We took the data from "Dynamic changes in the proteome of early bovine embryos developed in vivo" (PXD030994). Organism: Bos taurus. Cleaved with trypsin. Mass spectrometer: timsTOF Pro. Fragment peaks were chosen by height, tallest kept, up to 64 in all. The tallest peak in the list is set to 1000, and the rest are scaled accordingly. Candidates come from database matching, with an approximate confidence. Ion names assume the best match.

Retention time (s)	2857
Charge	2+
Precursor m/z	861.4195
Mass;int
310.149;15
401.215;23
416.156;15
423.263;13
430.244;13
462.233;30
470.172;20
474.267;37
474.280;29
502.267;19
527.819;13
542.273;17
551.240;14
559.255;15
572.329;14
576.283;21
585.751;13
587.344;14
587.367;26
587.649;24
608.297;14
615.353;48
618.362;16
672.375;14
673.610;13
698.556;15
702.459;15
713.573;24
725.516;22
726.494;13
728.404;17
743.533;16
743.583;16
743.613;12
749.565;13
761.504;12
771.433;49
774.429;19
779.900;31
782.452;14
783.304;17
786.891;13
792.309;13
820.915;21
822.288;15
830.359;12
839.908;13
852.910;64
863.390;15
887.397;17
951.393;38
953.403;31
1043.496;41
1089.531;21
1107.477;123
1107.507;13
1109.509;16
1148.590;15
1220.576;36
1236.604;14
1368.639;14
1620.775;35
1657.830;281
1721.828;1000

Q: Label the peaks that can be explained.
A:
y4	462.233
y5	576.283
y9	951.393
y11	1107.477
y12	1220.576
y16	1620.775
b5	502.267
b6	615.353
b7	672.375
b8	771.433
b11	1089.531
y5-NH3	559.255
y9-CH4SO	887.397
a5	474.267
precursor-NH3^2	852.910
precursor	1721.828

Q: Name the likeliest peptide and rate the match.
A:
1. TPVGFIGVGNM[Oxidation]GNPM[Oxidation]AK, probability 99%